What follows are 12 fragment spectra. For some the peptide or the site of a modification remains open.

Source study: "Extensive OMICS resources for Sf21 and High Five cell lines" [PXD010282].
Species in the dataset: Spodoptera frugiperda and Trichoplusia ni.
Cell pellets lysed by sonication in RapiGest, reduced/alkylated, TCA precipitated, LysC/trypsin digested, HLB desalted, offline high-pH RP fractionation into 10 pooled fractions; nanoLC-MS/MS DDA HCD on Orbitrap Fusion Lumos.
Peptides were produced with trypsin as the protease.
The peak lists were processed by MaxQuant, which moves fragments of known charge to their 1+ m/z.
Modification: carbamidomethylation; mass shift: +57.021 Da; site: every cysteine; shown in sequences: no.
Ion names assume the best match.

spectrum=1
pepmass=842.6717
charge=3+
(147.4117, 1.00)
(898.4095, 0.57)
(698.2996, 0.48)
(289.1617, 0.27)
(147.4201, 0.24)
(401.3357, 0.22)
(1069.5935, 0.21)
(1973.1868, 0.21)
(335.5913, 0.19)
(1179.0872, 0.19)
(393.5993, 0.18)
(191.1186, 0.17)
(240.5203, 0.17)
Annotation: 289.1617 = y2 | 698.2996 = y5 | 898.4095 = y7 | 191.1186 = a2
Call: AFEM[Oxidation]DTTEDNNESQSLYMDNR, 0.60; something else, 0.40

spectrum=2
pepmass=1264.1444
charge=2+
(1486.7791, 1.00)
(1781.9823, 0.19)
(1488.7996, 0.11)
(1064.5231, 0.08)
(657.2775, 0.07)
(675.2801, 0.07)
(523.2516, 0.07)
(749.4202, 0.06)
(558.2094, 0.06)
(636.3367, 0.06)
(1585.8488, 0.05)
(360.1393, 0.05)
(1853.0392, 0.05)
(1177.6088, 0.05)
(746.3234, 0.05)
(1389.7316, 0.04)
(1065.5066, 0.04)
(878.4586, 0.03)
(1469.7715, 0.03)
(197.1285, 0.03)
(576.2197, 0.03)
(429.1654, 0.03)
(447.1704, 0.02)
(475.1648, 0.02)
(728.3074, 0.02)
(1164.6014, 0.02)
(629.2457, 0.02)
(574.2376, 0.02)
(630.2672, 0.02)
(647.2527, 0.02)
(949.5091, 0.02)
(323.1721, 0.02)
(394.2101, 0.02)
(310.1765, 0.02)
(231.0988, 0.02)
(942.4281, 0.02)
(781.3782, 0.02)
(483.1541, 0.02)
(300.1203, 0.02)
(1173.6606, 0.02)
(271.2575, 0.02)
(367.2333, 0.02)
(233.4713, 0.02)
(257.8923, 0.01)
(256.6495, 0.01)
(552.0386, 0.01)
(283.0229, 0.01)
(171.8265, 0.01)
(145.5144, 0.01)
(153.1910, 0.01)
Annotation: 310.1765 = y2 | 1164.6014 = y10 | 1389.7316 = y12 | 1486.7791 = y13 | 1585.8488 = y14 | 1781.9823 = y16 | 1853.0392 = y17 | 447.1704 = b4 | 576.2197 = b5 | 675.2801 = b6 | 746.3234 = b7 | 942.4281 = b9 | 1469.7715 = y13-NH3 | 300.1203 = b3-H2O | 429.1654 = b4-H2O | 558.2094 = b5-H2O | 657.2775 = b6-H2O | 728.3074 = b7-H2O | 197.1285 = int(PV) | 231.0988 = int(TE) | 323.1721 = int(PPQ) | 360.1393 = int(TEE) | 367.2333 = int(VAPV) | 394.2101 = int(PPQA) | 475.1648 = int(DTEE) | 523.2516 = int(PPQAE) | 636.3367 = int(PPQAEI)
Call: TDTEEVAPVVPPQAEIIEADLYK, 0.90
Modifications: none; Explained intensity: 76%; Species: Trichoplusia ni

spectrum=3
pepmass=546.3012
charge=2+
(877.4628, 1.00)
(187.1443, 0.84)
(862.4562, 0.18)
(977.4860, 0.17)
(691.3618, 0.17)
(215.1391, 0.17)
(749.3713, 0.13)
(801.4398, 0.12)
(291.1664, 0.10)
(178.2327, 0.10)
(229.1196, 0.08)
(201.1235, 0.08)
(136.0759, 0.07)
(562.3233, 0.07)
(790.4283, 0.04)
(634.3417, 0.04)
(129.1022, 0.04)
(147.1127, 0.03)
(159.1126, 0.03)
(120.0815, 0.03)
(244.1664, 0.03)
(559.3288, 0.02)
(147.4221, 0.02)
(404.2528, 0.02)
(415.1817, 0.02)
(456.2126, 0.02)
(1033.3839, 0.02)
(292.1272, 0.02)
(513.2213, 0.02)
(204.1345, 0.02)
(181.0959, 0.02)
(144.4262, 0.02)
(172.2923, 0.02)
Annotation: 147.1127 = y1 | 204.1345 = y2 | 291.1664 = y3 | 404.2528 = y4 | 562.3233 = y6 | 691.3618 = y7 | 790.4283 = y8 | 877.4628 = y9 | 215.1391 = b2 | 801.4398 = b8 | 129.1022 = y1-H2O | 187.1443 = a2 | 201.1235 = int(IS) | 229.1196 = int(VE)
Call: TISVESALSGK, 0.99
Modifications: none; Explained intensity: 74%; Species: Trichoplusia ni

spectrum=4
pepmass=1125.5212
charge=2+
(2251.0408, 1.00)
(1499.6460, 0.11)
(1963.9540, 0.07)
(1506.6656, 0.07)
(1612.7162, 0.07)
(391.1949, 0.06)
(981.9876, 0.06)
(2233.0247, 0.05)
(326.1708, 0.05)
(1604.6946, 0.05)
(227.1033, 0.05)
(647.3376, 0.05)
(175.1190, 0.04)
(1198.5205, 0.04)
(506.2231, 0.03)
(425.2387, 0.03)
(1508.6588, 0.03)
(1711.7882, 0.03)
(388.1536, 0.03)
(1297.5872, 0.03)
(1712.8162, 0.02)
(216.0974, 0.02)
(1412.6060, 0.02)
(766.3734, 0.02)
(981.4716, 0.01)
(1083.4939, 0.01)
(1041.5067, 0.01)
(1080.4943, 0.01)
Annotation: 175.1190 = y1 | 647.3376 = y5 | 1080.4943 = y9 | 1506.6656 = y13 | 981.4716 = y17++ | 388.1536 = b3 | 1041.5067 = b9
Call: [Acetyl]-MDVLSRPAEEFGNDETLER, 0.90
Modifications: acetylation on the N-terminus; Explained intensity: 11%

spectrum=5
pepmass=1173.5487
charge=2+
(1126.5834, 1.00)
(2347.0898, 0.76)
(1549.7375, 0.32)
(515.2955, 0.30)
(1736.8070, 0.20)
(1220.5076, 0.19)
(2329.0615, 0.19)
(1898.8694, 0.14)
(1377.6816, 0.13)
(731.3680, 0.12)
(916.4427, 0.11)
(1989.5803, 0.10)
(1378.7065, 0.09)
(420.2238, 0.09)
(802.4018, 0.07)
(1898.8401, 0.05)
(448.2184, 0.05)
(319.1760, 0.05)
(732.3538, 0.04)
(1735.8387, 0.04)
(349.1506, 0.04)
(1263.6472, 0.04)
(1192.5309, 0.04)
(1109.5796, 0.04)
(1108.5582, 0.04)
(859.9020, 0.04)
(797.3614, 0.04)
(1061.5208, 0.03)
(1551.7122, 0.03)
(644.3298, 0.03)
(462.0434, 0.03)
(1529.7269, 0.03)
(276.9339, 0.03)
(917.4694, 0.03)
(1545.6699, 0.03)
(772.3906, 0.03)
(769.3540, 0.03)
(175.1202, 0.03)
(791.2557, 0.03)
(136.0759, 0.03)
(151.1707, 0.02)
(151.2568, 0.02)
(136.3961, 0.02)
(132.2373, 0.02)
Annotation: 175.1202 = y1 | 319.1760 = y3 | 515.2955 = y5 | 644.3298 = y6 | 731.3680 = y7 | 802.4018 = y8 | 916.4427 = y9 | 1126.5834 = y11 | 1263.6472 = y12 | 1377.6816 = y13 | 1549.7375 = y15 | 1735.8387 = y16 | 1898.8694 = y17 | 349.1506 = b4 | 448.2184 = b5 | 797.3614 = b7 | 1220.5076 = b11 | 1108.5582 = y11-H2O | 1109.5796 = y11-NH3 | 859.9020 = y16-NH3++ | 420.2238 = a5 | 136.0759 = Imm-Y
Call: AGYGVYWGDNHPLNASEPVSGR, 0.99
Modifications: none; Explained intensity: 61%; Species: Trichoplusia ni

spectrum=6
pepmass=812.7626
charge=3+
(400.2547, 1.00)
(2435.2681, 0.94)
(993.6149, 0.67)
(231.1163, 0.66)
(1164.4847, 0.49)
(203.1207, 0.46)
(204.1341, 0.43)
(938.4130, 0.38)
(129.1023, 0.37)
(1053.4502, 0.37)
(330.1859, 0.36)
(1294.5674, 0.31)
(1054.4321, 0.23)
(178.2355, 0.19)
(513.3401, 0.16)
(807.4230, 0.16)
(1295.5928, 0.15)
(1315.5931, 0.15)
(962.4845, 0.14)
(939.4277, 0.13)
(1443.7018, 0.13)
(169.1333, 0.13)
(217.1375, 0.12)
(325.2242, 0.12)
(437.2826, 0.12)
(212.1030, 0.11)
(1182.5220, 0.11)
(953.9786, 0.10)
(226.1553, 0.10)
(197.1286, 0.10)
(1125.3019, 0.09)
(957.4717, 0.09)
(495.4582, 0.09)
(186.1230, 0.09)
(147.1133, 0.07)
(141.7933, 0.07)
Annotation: 147.1133 = y1 | 204.1341 = y2 | 400.2547 = y4 | 513.3401 = y5 | 993.6149 = y10 | 226.1553 = b2 | 325.2242 = b3 | 957.4717 = b10 | 1315.5931 = b13 | 962.4845 = b19++ | 129.1023 = y1-H2O | 186.1230 = y2-H2O | 1182.5220 = b12-H2O | 953.9786 = b19-NH3++
Call: KPVNSGSTGENEDKPNLGVLPVGK, 0.90
Modifications: none; Explained intensity: 38%; Species: Trichoplusia ni

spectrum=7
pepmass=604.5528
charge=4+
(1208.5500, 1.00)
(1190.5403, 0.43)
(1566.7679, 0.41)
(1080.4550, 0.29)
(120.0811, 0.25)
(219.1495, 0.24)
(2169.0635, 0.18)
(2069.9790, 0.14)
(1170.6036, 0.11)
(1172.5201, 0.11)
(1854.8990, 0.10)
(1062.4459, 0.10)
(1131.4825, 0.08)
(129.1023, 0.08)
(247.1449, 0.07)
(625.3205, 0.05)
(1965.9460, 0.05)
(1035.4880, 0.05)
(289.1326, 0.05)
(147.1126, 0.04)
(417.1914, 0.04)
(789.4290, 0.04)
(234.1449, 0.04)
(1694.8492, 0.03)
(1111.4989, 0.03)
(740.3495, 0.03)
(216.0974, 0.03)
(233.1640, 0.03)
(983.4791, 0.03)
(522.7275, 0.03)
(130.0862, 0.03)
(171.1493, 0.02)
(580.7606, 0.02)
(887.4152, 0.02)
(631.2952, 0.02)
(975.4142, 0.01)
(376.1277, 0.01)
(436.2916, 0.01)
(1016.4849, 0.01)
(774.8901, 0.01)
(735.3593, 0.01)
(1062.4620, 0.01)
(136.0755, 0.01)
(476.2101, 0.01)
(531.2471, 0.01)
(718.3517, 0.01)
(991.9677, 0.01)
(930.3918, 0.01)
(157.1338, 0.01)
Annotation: 147.1126 = y1 | 625.3205 = y5 | 740.3495 = y6 | 887.4152 = y7 | 1131.4825 = y9 | 735.3593 = y12++ | 1566.7679 = y13 | 1694.8492 = y14 | 1854.8990 = y15 | 991.9677 = y16++ | 2069.9790 = y17 | 1035.4880 = y17++ | 2169.0635 = y18 | 247.1449 = b2 | 129.1023 = y1-H2O | 130.0862 = y1-NH3 | 774.8901 = y13-H2O++ | 1965.9460 = y16-NH3 | 983.4791 = y16-NH3++ | 219.1495 = a2 | 216.0974 = int(SQ) | 289.1326 = int(CK) | 376.1277 = int(SQC) | 417.1914 = int(QCK) | 436.2916 = int(KPPL) | 120.0811 = Imm-F
Call: FVVSQCKPPLKDEFDFTTEK, 0.99
Modifications: only the fixed ones; Explained intensity: 47%; Species: Trichoplusia ni

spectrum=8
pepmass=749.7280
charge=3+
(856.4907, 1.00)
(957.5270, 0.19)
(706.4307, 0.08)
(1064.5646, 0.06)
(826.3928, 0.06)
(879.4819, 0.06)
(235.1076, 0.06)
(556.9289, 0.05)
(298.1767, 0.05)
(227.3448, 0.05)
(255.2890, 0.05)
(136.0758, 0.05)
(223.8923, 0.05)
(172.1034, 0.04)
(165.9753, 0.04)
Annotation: 856.4907 = y7 | 957.5270 = y8 | 235.1076 = b2 | 136.0758 = Imm-Y
Call: YAVNDLMEIGALTPLEQLTR, 0.60; something else, 0.40

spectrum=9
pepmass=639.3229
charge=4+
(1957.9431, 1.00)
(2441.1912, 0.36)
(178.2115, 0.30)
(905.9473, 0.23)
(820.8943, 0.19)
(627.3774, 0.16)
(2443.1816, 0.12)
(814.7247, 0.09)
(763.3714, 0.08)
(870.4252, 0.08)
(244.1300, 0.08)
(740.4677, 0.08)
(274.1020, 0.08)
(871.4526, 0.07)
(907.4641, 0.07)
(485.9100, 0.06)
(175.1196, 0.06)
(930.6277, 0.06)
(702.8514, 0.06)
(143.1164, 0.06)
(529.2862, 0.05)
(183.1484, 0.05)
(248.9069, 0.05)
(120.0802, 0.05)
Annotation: 175.1196 = y1 | 820.8943 = y14++ | 870.4252 = y15++ | 905.9473 = y16++ | 1957.9431 = y17 | 2441.1912 = y22 | 183.1484 = a2 | 274.1020 = int(TDG) | 120.0802 = Imm-F
Call: LPTDGIFAVDAHLDRPWSATTDR, 0.90
Modifications: none; Explained intensity: 60%; Species: Trichoplusia ni

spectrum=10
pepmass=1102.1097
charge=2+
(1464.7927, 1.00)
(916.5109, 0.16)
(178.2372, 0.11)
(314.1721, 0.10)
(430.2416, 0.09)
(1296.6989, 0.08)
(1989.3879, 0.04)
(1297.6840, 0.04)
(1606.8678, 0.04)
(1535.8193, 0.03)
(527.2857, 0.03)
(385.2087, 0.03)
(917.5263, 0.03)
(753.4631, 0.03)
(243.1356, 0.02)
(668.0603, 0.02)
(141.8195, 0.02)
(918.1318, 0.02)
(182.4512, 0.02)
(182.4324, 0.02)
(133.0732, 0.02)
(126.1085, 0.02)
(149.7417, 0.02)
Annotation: 430.2416 = y4 | 753.4631 = y7 | 1296.6989 = y12 | 1464.7927 = y14 | 1535.8193 = y15 | 1606.8678 = y16 | 243.1356 = b2 | 314.1721 = b3
Call: LEALVAAAPAPAPDYPLLPASR, 0.90
Modifications: none; Explained intensity: 70%; Species: Trichoplusia ni

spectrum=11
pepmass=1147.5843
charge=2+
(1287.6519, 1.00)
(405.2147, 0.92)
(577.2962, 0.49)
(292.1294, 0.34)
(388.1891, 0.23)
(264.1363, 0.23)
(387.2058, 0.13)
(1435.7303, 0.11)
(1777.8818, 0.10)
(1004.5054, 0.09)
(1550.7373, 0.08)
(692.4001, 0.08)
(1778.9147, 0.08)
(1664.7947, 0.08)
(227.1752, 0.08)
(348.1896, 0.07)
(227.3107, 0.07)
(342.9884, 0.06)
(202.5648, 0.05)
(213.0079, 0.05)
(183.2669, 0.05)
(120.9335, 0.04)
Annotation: 348.1896 = y3 | 577.2962 = y5 | 1004.5054 = y9 | 1287.6519 = y12 | 292.1294 = b2 | 405.2147 = b3 | 387.2058 = b3-H2O | 388.1891 = b3-NH3 | 264.1363 = a2 | 227.1752 = int(LI)
Call: QYLILNDFPSVNEAITQNSK, 0.90
Modifications: none; Explained intensity: 80%

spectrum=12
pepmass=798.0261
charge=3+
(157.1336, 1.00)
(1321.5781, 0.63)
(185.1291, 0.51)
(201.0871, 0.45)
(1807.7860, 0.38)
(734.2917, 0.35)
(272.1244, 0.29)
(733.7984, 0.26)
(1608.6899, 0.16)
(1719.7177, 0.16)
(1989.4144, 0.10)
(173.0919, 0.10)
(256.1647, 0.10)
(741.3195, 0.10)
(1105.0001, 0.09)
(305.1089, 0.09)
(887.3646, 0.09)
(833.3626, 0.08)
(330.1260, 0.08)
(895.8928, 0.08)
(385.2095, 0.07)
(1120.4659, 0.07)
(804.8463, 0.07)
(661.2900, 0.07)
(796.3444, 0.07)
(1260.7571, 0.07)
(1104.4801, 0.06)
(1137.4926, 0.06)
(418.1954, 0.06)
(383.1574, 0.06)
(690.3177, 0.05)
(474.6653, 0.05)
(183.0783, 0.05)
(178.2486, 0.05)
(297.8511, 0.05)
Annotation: 305.1089 = y4 | 418.1954 = y5 | 741.3195 = y8 | 1137.4926 = y12 | 1321.5781 = y14 | 661.2900 = y14++ | 1608.6899 = y17 | 804.8463 = y17++ | 1807.7860 = y19 | 1104.4801 = y23++ | 185.1291 = b2 | 256.1647 = b3 | 385.2095 = b4 | 1719.7177 = y18-NH3 | 895.8928 = y19-NH3++ | 157.1336 = a2 | 173.0919 = int(TA) | 183.0783 = int(AE-H2O) | 201.0871 = int(AE) | 272.1244 = int(AEA)
Call: AIAEAEAQSAEPSHSTAHDAIGGGD, 0.90
Modifications: none; Explained intensity: 75%; Species: Trichoplusia ni